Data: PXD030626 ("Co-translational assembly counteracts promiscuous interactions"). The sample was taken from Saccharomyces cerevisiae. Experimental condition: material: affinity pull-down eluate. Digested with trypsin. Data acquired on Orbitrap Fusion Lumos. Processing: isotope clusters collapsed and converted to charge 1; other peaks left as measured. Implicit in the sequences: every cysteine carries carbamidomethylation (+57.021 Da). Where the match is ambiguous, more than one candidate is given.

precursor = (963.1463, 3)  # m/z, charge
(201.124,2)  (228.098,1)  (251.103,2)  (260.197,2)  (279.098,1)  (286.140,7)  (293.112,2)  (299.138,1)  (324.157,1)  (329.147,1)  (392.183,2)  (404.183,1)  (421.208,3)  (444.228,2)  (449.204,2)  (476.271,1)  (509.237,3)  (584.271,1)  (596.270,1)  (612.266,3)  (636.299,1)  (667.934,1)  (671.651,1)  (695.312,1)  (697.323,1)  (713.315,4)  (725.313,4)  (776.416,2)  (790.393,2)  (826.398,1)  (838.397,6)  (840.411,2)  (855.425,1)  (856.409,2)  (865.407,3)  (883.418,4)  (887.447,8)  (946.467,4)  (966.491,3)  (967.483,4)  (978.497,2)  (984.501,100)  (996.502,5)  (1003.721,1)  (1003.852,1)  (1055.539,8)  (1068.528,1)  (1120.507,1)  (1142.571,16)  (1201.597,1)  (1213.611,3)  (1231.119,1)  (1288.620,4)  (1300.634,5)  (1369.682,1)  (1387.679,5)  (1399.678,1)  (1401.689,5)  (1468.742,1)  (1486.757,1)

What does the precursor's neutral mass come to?
A neutral mass of 2886.417 Da follows from (m/z − 1.00728) × 3.

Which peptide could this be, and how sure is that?
GLDYYTGLIYEVVTSASAPPENASELK
Assignment confidence: 99%
Alternative assignments: none

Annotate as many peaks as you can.
y2 = 260.197, y4 = 476.271, y7 = 790.393, y8 = 887.447, y8++ = 444.228, y9 = 984.501, y10 = 1055.539, y11 = 1142.571, y12 = 1213.611, y13 = 1300.634, y14 = 1401.689, y18++ = 946.467, b3 = 286.140, b4 = 449.204, b5 = 612.266, b6 = 713.315, b8 = 883.418, b9 = 996.502, b11 = 1288.620, b12 = 1387.679, b13 = 1486.757, y9-H2O = 966.491, y9-NH3 = 967.483, b6-H2O = 695.312, b8-H2O = 865.407, b9-H2O = 978.497, b12-H2O = 1369.682, b13-H2O = 1468.742, a4 = 421.208, a5 = 584.271, a8 = 855.425, internal VT = 201.124, internal DY-CO = 251.103, internal DY = 279.098, internal YE = 293.112, internal PPE = 324.157, internal LDY = 392.183, internal PPENA = 509.237, internal PPENAS = 596.270

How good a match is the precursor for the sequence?
The error is -0.1 ppm relative to the theoretical m/z of 963.1464.

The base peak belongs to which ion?
The annotation at m/z 984.501 is y9, which stands for the last 9 residues (PPENASELK), charge 1+.

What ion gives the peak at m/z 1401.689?
Ion: y14. m/z: 1401.689. Corresponds to the last 14 residues (TSASAPPENASELK), charge 1+.